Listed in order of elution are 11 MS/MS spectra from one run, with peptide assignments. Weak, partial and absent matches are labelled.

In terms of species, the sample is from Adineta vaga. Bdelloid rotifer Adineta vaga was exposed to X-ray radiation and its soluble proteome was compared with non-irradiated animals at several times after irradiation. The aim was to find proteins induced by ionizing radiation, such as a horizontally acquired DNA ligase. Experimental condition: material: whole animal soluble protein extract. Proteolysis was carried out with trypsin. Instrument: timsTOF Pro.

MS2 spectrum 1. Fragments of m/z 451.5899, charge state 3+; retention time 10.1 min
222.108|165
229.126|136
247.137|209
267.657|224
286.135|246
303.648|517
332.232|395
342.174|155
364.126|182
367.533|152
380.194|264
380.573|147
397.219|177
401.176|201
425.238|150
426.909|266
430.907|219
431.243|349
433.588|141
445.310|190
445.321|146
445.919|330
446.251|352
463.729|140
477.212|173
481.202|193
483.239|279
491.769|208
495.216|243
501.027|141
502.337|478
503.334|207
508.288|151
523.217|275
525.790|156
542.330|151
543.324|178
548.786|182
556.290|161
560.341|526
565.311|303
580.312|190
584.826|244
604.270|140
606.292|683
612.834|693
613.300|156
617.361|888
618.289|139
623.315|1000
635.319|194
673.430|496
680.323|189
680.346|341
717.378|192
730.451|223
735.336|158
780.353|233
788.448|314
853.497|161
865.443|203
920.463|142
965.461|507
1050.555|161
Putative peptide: KLEHDIDGLK(cam)K [65%] / KLEHDIDGLKK(cam) [5%]
Same sequence; the site is what is uncertain.
Fragment annotation (top candidate): {"623.315": "b5", "617.361": "y5", "612.834": "y10^2", "606.292": "b5-NH3", "303.648": "b5-NH3^2", "502.337": "y4", "332.232": "y2", "446.251": "parent-NH3^3 iso1", "445.919": "parent-NH3^3", "380.194": "LEH internal", "730.451": "y6", "491.769": "y8^2", "481.202": "HDID internal", "445.310": "y3", "556.290": "y9^2", "508.288": "b4"}

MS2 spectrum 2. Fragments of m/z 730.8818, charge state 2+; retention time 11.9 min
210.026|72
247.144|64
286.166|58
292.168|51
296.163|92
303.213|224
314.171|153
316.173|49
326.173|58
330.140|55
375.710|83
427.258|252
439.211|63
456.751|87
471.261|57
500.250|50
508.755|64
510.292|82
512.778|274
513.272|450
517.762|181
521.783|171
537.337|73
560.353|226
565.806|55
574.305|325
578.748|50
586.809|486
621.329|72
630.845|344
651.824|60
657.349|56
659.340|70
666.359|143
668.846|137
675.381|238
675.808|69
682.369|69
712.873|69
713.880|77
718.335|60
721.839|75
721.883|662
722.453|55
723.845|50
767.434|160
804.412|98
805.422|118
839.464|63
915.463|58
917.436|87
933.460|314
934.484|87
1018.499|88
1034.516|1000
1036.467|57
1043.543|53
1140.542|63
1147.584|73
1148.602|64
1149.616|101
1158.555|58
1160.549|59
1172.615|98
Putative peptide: no peptide assigned

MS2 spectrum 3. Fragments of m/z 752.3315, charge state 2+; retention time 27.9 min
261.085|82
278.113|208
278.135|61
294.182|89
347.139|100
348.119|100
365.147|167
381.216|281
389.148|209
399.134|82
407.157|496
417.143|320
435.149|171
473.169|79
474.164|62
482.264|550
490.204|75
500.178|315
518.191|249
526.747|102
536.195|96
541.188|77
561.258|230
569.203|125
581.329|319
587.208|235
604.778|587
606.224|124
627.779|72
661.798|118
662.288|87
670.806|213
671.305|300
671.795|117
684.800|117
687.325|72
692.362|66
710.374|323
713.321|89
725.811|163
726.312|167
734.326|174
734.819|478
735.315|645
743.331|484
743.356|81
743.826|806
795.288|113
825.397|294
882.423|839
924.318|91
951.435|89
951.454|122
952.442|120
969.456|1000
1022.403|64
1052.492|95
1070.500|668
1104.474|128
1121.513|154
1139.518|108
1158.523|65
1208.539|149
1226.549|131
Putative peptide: YNSS(-h2o)TSGDEVTSFK [85%] / YNSST(-h2o)SGDEVTSFK [5%]
Same sequence; the site is what is uncertain.
Calculated mass: 1502.6525 Da
Mass error: -2.7 ppm
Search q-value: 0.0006
Fragment annotation (top candidate): {"969.456": "y9", "882.423": "y8", "743.826": "parent-NH3^2", "1070.500": "y10", "604.778": "y12-H2O^2", "482.264": "y4", "743.331": "parent-H2O^2", "710.374": "y6", "417.143": "b4-NH3", "581.329": "y5", "671.305": "y13^2 iso1", "825.397": "y7", "381.216": "y3", "518.191": "b5-NH3", "561.258": "y11-H2O^2", "670.806": "y13^2", "278.113": "b2", "365.147": "b3", "1121.513": "y11-H2O", "1208.539": "y12-H2O", "1226.549": "y12", "952.442": "y9-NH3", "661.798": "y13-H2O^2", "1139.518": "y11", "526.747": "y10-H2O^2", "348.119": "b3-NH3", "347.139": "b3-H2O", "1052.492": "y10-H2O", "951.435": "y9-H2O", "294.182": "y2", "662.288": "y13-NH3^2", "261.085": "b2-NH3", "692.362": "y6-H2O", "1022.403": "b10"}

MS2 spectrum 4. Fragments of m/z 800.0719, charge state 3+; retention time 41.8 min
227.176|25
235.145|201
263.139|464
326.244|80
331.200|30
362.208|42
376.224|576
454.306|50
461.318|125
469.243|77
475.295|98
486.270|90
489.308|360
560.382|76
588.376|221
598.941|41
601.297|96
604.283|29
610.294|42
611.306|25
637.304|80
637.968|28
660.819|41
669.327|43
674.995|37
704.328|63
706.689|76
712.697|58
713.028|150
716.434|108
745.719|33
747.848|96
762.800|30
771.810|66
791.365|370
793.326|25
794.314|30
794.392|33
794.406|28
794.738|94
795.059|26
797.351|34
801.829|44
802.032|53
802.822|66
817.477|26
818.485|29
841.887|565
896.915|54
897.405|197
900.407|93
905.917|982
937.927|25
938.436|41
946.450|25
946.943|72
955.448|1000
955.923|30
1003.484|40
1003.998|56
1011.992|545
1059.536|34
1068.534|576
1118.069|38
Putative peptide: YVLLVQTSSSS(-h2o)YRPGDDMELR [10%] / YVLLVQTSSSSYRPGD(-h2o)DMELR [5%] / YVLLVQTSSSSYRPGDD(-h2o)MELR [5%] / YVLLVQTSSSSYRPGDDME(-h2o)LR [5%]
Same sequence; the site is what is uncertain.
Fragment annotation (top candidate): {"955.448": "y17^2", "905.917": "y16^2", "376.224": "b3", "1068.534": "y19^2", "841.887": "y15^2", "1011.992": "y18^2", "263.139": "b2", "791.365": "y14^2", "489.308": "b4", "588.376": "b5", "235.145": "a2", "897.405": "y16-NH3^2", "461.318": "a4", "716.434": "b6", "747.848": "y13^2", "326.244": "VLL internal", "946.943": "y17-NH3^2", "704.328": "y12^2", "712.697": "y19^3", "896.915": "y16-H2O^2", "454.306": "LLVQ internal", "660.819": "y11^2", "1003.484": "y18-NH3^2", "1118.069": "y20^2", "674.995": "y18^3", "1059.536": "y19-H2O^2", "745.719": "y20^3", "794.392": "parent-NH3^3", "817.477": "b7", "946.450": "y17-H2O^2", "227.176": "LL internal"}

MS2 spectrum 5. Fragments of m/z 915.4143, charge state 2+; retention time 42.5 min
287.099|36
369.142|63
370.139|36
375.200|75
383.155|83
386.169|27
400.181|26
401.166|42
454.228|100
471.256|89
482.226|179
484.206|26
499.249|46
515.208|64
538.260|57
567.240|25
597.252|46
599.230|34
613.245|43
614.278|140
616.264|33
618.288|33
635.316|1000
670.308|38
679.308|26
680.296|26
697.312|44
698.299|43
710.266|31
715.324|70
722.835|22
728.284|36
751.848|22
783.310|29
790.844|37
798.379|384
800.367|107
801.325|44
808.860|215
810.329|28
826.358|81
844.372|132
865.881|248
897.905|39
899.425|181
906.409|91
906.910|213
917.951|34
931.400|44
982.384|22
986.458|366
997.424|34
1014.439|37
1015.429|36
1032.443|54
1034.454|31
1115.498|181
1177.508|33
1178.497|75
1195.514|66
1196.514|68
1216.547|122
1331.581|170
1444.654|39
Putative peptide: VNN(deam)GIDTETSYPYEAR [65%] / VNN(deam)GIDTESTYPYEAR [20%] / VN(deam)NGIDTETSYPYEAR [5%]
Fragment annotation (top candidate): {"635.316": "y5", "798.379": "y6", "986.458": "y8", "865.881": "y15^2", "808.860": "y14^2", "906.910": "parent-NH3^2", "1115.498": "y9", "482.226": "b5-NH3", "1331.581": "y11", "614.278": "b6", "844.372": "b8", "1216.547": "y10", "906.409": "parent-H2O^2", "471.256": "a5", "826.358": "b8-H2O", "1178.497": "b11-NH3", "375.200": "y3", "715.324": "b7", "1196.514": "b11 iso1", "1195.514": "b11", "369.142": "b4-NH3", "538.260": "y4", "1032.443": "b10", "499.249": "b5", "597.252": "b6-NH3", "697.312": "b7-H2O", "698.299": "b7-NH3", "401.166": "N(deam)GID internal", "1444.654": "y12", "1014.439": "b10-H2O", "287.099": "NN(deam)G internal", "1015.429": "b10-NH3", "618.288": "y5-NH3", "1177.508": "b11-H2O", "386.169": "b4", "400.181": "NN(deam)GI internal", "722.835": "y12^2"}

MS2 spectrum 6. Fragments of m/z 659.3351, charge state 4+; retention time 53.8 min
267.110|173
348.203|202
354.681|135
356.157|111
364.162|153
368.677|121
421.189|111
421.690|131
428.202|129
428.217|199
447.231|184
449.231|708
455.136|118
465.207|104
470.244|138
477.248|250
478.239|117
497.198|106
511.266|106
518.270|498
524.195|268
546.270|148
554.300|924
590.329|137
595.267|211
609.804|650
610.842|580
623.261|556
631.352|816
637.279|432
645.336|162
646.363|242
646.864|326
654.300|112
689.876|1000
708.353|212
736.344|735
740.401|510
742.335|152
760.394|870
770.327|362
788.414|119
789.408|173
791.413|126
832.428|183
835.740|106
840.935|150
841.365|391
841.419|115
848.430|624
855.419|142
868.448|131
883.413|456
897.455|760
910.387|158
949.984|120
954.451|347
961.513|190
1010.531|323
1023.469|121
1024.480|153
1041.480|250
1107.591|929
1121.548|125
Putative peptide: IPEHC(cam)VFASNTSALPIHEIAANS(fo)K [85%]
Calculated mass: 2633.2908 Da
Mass error: +7.8 ppm
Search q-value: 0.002
Fragment annotation: {"689.876": "y13^2", "1107.591": "y10", "554.300": "y10^2", "760.394": "y7", "631.352": "y6", "897.455": "y8", "736.344": "b6", "449.231": "y8^2", "610.842": "y11^2", "623.261": "PEHC(cam)V internal", "740.401": "y14^2", "518.270": "y5", "883.413": "b7", "637.279": "b5", "954.451": "b8", "646.864": "y12^2 iso1", "1010.531": "y9", "524.195": "PEHC(cam) internal", "477.248": "b4", "1041.480": "b9", "646.363": "y12^2", "708.353": "a6", "348.203": "PIH internal", "447.231": "y4", "832.428": "y16-NH3^2", "267.110": "EH internal", "364.162": "PEH internal", "1024.480": "b9-H2O iso1", "840.935": "y16^2", "855.419": "a7", "1121.548": "b21-NH3^2", "1023.469": "b9-H2O", "368.677": "b6^2", "949.984": "y18^2", "788.414": "y15-H2O^2"}

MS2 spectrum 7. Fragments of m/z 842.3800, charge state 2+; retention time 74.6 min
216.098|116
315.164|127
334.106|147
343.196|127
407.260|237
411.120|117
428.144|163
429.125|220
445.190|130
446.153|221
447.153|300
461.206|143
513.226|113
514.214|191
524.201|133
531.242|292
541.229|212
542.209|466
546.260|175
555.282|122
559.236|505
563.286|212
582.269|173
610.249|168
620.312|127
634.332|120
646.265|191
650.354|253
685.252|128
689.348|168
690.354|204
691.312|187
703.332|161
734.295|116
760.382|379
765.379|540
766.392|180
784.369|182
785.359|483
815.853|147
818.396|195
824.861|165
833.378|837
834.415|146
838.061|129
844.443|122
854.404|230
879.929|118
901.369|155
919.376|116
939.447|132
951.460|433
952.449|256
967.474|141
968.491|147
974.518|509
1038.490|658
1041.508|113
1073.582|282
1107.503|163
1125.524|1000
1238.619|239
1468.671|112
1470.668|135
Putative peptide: NTS(fo)DISSWDQDFLK [85%]
Calculated mass: 1682.7424 Da
Mass error: +1.8 ppm
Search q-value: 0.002
Fragment annotation: {"1125.524": "y9", "833.378": "parent-H2O^2", "1038.490": "y8", "765.379": "y6", "559.236": "b5", "785.359": "y13^2", "542.209": "b5-NH3", "951.460": "y7", "531.242": "a5", "650.354": "y5", "446.153": "b4", "429.125": "b4-NH3", "541.229": "b5-H2O", "646.265": "b6", "428.144": "b4-H2O", "1107.503": "y9-H2O", "901.369": "b8-H2O", "445.190": "TS(fo)DI internal", "216.098": "b2", "919.376": "b8", "1468.671": "y12"}

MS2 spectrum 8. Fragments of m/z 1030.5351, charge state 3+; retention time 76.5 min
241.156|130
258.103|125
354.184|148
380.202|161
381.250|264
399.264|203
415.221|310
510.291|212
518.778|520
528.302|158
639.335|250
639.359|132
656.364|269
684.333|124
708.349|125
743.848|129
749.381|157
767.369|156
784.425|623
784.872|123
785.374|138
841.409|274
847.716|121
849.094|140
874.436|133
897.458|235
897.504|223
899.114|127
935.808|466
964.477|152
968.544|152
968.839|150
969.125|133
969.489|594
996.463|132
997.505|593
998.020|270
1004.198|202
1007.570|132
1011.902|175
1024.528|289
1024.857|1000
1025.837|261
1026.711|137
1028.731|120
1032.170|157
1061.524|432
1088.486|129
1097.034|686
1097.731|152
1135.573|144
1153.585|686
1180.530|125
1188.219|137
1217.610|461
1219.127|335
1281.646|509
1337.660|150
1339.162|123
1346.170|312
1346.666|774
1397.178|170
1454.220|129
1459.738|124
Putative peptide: no confident match

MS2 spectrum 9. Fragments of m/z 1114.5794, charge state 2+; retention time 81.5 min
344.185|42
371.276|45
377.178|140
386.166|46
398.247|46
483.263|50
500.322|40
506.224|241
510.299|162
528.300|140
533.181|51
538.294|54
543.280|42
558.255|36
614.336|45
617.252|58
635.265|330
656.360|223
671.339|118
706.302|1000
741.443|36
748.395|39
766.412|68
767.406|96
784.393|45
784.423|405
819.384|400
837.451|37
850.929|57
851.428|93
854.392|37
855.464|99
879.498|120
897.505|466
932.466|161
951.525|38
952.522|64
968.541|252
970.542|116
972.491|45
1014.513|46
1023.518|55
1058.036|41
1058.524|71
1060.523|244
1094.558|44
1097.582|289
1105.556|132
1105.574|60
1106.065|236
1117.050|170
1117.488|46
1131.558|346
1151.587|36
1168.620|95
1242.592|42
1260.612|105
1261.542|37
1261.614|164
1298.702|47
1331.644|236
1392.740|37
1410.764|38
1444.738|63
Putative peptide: no reliable match

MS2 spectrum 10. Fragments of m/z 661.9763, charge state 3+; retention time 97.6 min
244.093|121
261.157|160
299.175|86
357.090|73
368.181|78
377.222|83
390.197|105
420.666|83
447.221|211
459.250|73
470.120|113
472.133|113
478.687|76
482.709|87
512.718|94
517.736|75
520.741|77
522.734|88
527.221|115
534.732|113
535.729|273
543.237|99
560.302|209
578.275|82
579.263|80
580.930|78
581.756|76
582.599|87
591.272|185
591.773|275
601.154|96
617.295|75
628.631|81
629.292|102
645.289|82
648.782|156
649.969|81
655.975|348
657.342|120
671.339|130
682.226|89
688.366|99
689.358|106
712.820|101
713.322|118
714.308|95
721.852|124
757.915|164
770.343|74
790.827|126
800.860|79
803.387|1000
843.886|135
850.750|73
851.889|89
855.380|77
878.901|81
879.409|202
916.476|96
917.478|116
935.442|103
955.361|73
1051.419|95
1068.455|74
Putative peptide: NLADEIKDLMDQLGEGGK, carrying a potassium ion in place of a proton (+37.956 Da) at an undetermined site [55%] / NLADEIKDMLDQLGEGGK and a potassium ion in place of a proton (+37.956 Da), position not fixed by the fragments [35%]
These differ by one swap of neighbours.
Fragment annotation (top candidate): {"803.387": "y8", "655.975": "parent-H2O^3", "447.221": "y5", "560.302": "y6", "591.272": "b10^2", "261.157": "y3", "648.782": "b11^2", "671.339": "y7-NH3", "244.093": "GEG internal", "713.322": "b12^2 iso1", "390.197": "y4", "935.442": "y17^2", "712.820": "b12^2", "543.237": "b5", "688.366": "y7", "299.175": "b3", "878.901": "y16^2"}

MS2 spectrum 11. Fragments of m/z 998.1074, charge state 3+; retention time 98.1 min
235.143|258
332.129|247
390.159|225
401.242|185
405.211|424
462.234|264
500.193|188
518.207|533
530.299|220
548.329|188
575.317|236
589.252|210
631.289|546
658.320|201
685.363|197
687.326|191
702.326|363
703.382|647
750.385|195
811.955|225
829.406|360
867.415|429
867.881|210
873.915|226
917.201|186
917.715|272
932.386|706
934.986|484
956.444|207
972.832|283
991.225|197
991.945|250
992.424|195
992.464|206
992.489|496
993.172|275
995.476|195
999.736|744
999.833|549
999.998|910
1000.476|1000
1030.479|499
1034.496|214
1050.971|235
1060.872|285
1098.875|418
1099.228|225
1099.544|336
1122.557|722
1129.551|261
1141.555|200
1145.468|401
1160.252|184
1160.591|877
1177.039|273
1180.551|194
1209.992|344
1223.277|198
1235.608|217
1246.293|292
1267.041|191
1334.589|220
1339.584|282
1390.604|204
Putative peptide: TNVFLQDMNDFAAMNEVYSEIFTDR, carrying a sodium ion in place of a proton (+21.982 Da) at an undetermined site [40%]
Fragment annotation: {"703.382": "b6", "1030.479": "y8", "867.415": "y7", "1145.468": "y19^2", "1339.584": "y22^2", "462.234": "b4", "1129.551": "y9", "575.317": "b5", "685.363": "b6-H2O", "992.424": "parent-NH3^3"}